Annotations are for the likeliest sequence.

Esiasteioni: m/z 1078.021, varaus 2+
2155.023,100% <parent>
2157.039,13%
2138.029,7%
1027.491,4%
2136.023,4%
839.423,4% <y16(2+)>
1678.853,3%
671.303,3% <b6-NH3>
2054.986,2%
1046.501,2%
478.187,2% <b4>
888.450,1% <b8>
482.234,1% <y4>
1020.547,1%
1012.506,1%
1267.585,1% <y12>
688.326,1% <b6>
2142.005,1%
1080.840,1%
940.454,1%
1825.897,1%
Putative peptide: QDSFPISLEQAVTDAAM(+15.99)TSK (0.60)

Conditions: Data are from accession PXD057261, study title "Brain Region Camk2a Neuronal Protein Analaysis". The sample comes from Mus musculus. Experimental condition: extract: BONCAT-labelled protein enrichment (DBCO beads). Enzyme: trypsin. Spectra from timsTOF Pro.